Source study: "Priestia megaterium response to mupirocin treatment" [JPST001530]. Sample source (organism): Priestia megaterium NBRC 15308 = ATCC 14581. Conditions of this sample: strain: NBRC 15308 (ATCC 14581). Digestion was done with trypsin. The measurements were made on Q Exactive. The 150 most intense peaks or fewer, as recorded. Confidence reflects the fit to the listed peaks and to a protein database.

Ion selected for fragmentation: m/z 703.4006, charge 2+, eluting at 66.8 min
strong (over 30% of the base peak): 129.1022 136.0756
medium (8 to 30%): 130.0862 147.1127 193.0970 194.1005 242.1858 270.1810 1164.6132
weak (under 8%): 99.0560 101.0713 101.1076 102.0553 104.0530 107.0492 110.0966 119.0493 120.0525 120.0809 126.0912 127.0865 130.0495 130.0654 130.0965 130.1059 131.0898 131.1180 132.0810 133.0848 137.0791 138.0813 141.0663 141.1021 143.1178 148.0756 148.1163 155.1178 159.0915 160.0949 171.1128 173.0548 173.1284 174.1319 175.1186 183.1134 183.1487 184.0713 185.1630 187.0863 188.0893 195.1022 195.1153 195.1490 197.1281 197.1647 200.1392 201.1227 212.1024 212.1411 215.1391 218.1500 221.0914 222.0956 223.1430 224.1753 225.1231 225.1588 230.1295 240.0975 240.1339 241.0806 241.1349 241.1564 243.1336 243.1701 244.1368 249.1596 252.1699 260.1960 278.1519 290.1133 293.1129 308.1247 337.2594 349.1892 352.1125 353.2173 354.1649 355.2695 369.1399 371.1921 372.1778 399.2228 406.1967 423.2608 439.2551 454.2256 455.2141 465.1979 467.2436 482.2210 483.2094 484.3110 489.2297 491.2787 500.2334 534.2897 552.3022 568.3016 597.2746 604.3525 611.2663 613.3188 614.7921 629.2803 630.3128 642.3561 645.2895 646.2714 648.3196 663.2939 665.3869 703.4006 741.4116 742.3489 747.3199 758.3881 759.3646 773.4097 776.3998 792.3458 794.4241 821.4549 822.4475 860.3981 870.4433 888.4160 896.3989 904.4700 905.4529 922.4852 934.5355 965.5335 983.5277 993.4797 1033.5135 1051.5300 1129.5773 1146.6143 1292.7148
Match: LKLEQELEYLK
Estimated probability: 99%
Molecular formula: C65H108N14O20
Intensity explained: 59%
Bonds covered: 10 of 10
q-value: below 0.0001
Protein match: Transcription elongation factor GreA (greA, A0A0B6A9Y6)
Species: Priestia megaterium
Precursor neutral mass: 1404.787 Da
Annotated peaks:
y(1)-18 129.1022
imm. Y 136.0756
y(1) 147.1127
y(1)-17 130.0862
b(2) 242.1858
y(9) 1164.6132
y(3) 423.2608
imm. Y M+1 137.0791
b(3) 355.2695
y(8) 1051.5300
y(2) 260.1960
int ELE-18 354.1649
b(2)-18 224.1753
int LEY 406.1967
y(7)-17 905.4529
b(3)-18 337.2594
y(5) 665.3869
int LEQ 371.1921
y(10) 1292.7148
y(8)-18 1033.5135
b(2)-17 225.1588
y(6) 794.4241
int LEQE 500.2334
y(4) 552.3022
y(7) 922.4852
y(4)-18 534.2897
imm. E 102.0553
y(1)-17 M+1 131.0898
int ELE 372.1778
y(1) M+1 148.1163
imm. K 101.1076
imm. Q 101.0713
y(7)-18 904.4700
b(6) 741.4116
y(2)-17 243.1701
precursor^2 703.4006
imm. Y M+2 138.0813
b(4) 484.3110
b(8)-18 965.5335
b(9)-17 1129.5773